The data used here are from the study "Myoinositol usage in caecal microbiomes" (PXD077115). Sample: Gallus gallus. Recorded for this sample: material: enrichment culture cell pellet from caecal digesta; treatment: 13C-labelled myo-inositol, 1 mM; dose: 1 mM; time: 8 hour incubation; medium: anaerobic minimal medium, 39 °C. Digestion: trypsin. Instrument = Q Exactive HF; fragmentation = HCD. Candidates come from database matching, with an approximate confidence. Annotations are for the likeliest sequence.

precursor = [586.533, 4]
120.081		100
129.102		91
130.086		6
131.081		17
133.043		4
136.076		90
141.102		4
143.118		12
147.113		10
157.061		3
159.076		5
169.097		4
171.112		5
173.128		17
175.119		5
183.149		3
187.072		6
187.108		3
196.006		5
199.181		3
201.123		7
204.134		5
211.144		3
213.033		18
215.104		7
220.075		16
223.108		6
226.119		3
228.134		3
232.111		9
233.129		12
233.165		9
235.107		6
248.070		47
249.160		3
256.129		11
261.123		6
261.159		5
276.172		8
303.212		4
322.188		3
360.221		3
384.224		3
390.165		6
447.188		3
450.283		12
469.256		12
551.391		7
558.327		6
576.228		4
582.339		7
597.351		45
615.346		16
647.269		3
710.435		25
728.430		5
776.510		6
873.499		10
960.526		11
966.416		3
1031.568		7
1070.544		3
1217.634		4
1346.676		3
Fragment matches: 147.113 [y(1)+ +K] | 303.212 [y(2)+ +R] | 450.283 [y(3)+ +F] | 597.351 [y(4)+ +F] | 710.435 [y(5)+ +I] | 873.499 [y(6)+ +Y] | 960.526 [y(7)+ +S] | 1031.568 [y(8)+ +A] | 1217.634 [y(10)+ +GE] | 1346.676 [y(11)+ +E] | 248.070 [b(2)+ +SC(cam)] | 129.102 [y(1)-H2O+] | 130.086 [y(1)-NH3+] | 220.075 [a(2)+] | 131.081 [internal-AS-CO] | 159.076 [internal-AS] | 187.072 [internal-EG] | 187.108 [internal-VD-CO] | 215.104 [internal-VD] | 233.129 [internal-PY-CO] | 233.165 [internal-IF-CO] | 261.123 [internal-PY] | 261.159 [internal-IF] | 276.172 [internal-FK] | 390.165 [internal-PYE] | 447.188 [internal-PYEG] | 576.228 [internal-PYEGE] | 647.269 [internal-PYEGEA] | 120.081 [immonium F] | 133.043 [immonium C(cam)] | 136.076 [immonium Y]
Likeliest peptide: SC(cam)VDFKPYEGEASYIFFRK 99%
PTMs: carbamidomethylation on C2
Formula: C109H155N25O31S
Species: Gallus gallus
Observed mass: 2342.103 Da
Residues the ladder does not order: S1-C2, V3-Y8, G10-E11